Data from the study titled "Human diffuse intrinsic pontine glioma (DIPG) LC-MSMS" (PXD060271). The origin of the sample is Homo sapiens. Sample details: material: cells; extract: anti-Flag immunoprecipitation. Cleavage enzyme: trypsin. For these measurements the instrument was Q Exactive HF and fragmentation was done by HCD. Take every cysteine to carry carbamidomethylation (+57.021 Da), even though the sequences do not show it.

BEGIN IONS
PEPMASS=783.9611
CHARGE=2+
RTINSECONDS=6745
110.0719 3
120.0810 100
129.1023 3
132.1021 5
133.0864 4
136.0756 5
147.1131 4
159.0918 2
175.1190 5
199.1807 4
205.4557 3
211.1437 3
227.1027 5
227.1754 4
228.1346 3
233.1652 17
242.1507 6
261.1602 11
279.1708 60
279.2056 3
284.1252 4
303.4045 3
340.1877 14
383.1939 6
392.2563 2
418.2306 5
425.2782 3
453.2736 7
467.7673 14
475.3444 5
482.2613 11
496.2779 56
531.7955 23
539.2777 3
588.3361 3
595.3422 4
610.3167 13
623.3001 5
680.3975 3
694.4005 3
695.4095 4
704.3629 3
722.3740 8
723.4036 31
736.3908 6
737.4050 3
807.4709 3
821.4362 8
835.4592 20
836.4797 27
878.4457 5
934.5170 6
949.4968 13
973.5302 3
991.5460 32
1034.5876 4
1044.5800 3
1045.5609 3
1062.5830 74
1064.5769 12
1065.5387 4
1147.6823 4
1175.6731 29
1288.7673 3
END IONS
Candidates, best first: {"IPEIPADVVGALLFL": "almost certain, 98%"}
Modified residues: none | Chemical formula: C76H123N15O20 | Bond coverage: 11 of 14 | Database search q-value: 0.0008 | Protein match: WASH complex subunit 5 (WASHC5, Q12768) | Protein positions: 1115-1129 | Organism: Homo sapiens | Neutral mass: 1565.908 Da | Termini: one end was not made by the enzyme
Matched peaks: 132.10 -> y1+; 279.17 -> y2+; 392.26 -> y3+; 211.14 -> b2+; 340.19 -> b3+; 453.27 -> b4+; 736.39 -> b7+; 835.46 -> b8+; 934.52 -> b9+; 991.55 -> b10+; 1062.58 -> b11+; 1175.67 -> b12+; 1288.77 -> b13+; 261.16 -> y2-H2O+; 973.53 -> b10-H2O+; 1044.58 -> b11-H2O+; 425.28 -> a4+; 1034.59 -> a11+; 1147.68 -> a12+; 199.18 -> internal LL-CO; 227.10 -> internal PE; 227.18 -> internal LL; 228.13 -> internal VGA; 242.15 -> internal GAL; 284.13 -> internal PAD; 383.19 -> internal PADV; 482.26 -> internal PADVV; 120.08 -> F immonium